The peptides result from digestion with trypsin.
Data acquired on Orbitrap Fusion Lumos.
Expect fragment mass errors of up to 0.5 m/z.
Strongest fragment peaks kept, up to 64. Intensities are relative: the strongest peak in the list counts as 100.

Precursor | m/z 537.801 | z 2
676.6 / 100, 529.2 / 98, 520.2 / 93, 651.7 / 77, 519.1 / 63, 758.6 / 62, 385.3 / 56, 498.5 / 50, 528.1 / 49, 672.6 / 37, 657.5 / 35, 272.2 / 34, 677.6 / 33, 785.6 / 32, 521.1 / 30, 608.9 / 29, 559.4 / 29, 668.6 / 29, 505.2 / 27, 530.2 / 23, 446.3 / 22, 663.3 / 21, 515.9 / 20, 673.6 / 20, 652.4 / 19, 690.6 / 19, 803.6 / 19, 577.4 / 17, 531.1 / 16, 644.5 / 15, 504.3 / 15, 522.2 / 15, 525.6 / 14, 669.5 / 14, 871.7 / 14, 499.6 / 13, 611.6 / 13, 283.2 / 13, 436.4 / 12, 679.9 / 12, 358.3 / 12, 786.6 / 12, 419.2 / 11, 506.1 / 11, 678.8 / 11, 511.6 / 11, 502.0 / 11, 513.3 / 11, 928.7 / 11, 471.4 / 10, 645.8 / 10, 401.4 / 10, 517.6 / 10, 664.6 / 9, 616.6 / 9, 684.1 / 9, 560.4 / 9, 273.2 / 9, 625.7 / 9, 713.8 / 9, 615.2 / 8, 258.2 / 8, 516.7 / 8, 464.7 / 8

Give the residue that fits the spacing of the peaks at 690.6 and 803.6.
The spacing comes out at 113.0. That corresponds to leucine or isoleucine (L/I), residue mass 113.1.

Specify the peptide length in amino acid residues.
10 residues long.

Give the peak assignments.
y2 = 272.2 | y3 = 385.3 | y4 = 498.5 | y5 = 611.6 | y6 = 668.6 | b6 = 577.4 | b7 = 690.6 | b8 = 803.6 | b5-H2O = 446.3 | b6-H2O = 559.4 | prec-H2O²⁺ = 529.2 | y4 isotope = 499.6 | b6-H2O isotope = 560.4 | y6 isotope = 669.5

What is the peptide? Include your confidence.
1. EGGYGIIIPR, very strong

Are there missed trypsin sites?
Zero missed sites.